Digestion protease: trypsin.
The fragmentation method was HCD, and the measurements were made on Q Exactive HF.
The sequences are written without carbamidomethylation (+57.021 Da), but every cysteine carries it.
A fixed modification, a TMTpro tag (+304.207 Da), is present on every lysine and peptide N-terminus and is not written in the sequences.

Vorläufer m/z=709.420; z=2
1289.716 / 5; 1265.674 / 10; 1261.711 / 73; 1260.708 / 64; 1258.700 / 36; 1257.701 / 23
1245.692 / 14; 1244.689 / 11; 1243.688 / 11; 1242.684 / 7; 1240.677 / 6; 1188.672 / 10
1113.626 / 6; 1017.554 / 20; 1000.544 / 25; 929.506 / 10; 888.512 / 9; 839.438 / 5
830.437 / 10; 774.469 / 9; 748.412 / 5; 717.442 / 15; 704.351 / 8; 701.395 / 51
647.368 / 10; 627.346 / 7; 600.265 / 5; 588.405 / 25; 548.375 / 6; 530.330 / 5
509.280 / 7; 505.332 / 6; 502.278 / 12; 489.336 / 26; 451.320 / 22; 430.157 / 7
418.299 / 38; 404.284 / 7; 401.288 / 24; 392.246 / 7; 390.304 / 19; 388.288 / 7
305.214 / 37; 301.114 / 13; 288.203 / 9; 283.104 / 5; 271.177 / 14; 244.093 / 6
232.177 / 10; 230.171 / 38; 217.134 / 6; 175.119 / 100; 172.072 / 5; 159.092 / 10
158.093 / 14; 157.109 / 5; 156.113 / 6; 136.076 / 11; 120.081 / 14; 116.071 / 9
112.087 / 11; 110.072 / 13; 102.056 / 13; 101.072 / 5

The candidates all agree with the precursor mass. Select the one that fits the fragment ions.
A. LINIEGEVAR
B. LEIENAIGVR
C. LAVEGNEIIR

Best fit: C
Ion matches (b and y): 3 for A, 3 for B and 15 for C.

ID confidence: firm
Identified fragments:
- immonium E, 102.056
- immonium R-NH3, 112.087
- y(1)-H2O, 157.109
- y(1)-NH3, 158.093
- GN internal, 172.072
- y(1), 175.119
- NE internal, 244.093
- y(2)-NH3, 271.177
- EGN-H2O internal, 283.104
- y(2), 288.203
- EGN internal, 301.114
- whole tag, 305.214
- a(1), 390.304
- y(3), 401.288
- b(1), 418.299
- EGNE internal, 430.157
- b(2), 489.336
- y(4), 530.330
- b(3), 588.405
- y(5)-NH3, 627.346
- y(6), 701.395
- b(4), 717.442
- b(5), 774.469
- y(7), 830.437
- b(6), 888.512
- y(8), 929.506
- y(9), 1000.544
- b(7), 1017.554